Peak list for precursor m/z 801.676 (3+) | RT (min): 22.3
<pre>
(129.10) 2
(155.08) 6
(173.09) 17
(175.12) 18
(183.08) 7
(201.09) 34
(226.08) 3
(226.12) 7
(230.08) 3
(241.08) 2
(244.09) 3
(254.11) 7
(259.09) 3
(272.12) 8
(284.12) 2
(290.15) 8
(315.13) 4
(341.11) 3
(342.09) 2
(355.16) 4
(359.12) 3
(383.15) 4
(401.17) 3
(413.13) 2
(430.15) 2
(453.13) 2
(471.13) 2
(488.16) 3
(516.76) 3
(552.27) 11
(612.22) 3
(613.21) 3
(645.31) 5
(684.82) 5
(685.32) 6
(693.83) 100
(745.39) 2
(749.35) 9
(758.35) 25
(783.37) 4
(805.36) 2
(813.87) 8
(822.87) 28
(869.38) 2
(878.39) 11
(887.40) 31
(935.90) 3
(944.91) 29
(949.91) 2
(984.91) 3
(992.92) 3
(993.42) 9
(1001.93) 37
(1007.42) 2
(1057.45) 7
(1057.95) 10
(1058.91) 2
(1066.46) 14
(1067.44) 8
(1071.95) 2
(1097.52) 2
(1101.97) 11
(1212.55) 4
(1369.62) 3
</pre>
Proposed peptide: EAAENDEEEPGEATGEAVREDR
Conf.: secure
PTMs: none
Monoisotopic mass: 2402.0106 Da
Explained intensity: 90%
Protein: Junctional sarcoplasmic reticulum protein 1 (JSRP1, Q96MG2)
Location: 206-227
Organism: Homo sapiens
Measured neutral mass: 2402.006 Da
Fragment annotation: 693.83 (y13^2+), 1001.93 (y18^2+), 201.09 (b2), 887.40 (y16^2+), 944.91 (y17^2+), 822.87 (y15^2+), 758.35 (y14^2+), 175.12 (y1), 173.09 (a2), 1066.46 (y19^2+), 878.39 (y16-18^2+), 1101.97 (y20^2+), 552.27 (y10^2+), 1057.95 (y19-17^2+), 749.35 (y14-18^2+), 993.42 (y18-17^2+), 813.87 (y15-18^2+), 272.12 (b3), 290.15 (y2), 254.11 (b3-18), 183.08 (b2-18), 685.32 (y13-17^2+), 155.08 (int(PG)), 645.31 (y12^2+), 684.82 (y13-18^2+), 383.15 (b4-18), 315.13 (int(AEN)), 355.16 (int(PGEA)), 1369.62 (y13-17), 244.09 (int(EN)), 612.22 (b6-18), 359.12 (int(END)), 613.21 (b6-17), 341.11 (int(END-18)), 226.08 (int(EN-18)), 516.76 (y9^2+), 401.17 (b4), 992.92 (b19^2+), 488.16 (int(ENDE)), 259.09 (int(EE)), 935.90 (y17-18^2+), 230.08 (int(ND)), 241.08 (int(EE-18)), 430.15 (int(AEND)), 284.12 (int(EPG)), 745.39 (y6)

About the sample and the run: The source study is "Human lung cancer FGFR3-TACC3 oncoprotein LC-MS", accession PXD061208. Organism(s): Homo sapiens. The study looks for interaction partners that may mediate oncogenesis driven by the FGFR3-TACC3 fusion in lung cancer. FLAG immunoprecipitates from A549 cells expressing FGFR3 or one of two FGFR3-TACC3 fusion variants (FTS, FTL) were analysed by label-free quantitative proteomics. Experimental condition: strain: A549; material: cell lysate immunoprecipitate; genotype: FGFR3 overexpression; extract: anti-FLAG immunoprecipitation. enzyme=trypsin. Spectra from Orbitrap Exploris 480, fragmentation method HCD.